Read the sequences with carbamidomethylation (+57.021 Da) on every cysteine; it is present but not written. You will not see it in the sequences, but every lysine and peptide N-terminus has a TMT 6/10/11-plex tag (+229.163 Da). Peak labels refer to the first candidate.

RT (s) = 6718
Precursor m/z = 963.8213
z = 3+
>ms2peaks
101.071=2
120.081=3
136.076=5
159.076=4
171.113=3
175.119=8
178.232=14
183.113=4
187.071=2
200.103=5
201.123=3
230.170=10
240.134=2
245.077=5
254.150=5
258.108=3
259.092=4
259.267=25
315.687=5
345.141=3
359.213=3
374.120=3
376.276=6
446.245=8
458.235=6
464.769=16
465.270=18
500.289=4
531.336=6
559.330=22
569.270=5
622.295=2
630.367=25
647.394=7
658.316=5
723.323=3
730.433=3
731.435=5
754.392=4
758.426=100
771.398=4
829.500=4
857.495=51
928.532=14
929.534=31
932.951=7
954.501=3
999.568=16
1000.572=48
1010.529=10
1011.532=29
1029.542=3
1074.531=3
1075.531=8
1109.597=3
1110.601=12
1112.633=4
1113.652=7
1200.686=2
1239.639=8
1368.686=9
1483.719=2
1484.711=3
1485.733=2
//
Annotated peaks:
mz,ion
175.119,y1
359.213,b1
446.245,b2
559.330,b3
630.367,b4
758.426,b5
857.495,b6
928.532,b7
999.568,b8
458.235,y8-NH3++
531.336,a3
730.433,a5
829.500,a6
159.076,internal SA
171.113,internal VA
183.113,internal SI-H2O
187.071,internal AD
200.103,internal AQ
201.123,internal SI
245.077,internal DE
258.108,internal AAD
259.092,internal EE
345.141,internal SAAD
374.120,internal DEE
101.071,imm. Q
230.170,whole tag
Peptide call: ESIAQVAAISAADEEVGSLIAEAMER
Confidence: fairly confident
Calculated mass: 2888.4640 Da
Explained intensity: 49%
Bonds covered: 9 of 25
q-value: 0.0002
Neutral mass: 2888.442 Da
Order not shown by the fragments: I9-E25

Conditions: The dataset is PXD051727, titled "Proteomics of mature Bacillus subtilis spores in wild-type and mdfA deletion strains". Organism: Bacillus subtilis PY79. Experimental condition: strain: PY79; material: mature spores; extract: high pH reversed-phase peptide fraction; fraction: 2. Proteolysis was carried out with trypsin. Mass spectrometer: Orbitrap Fusion.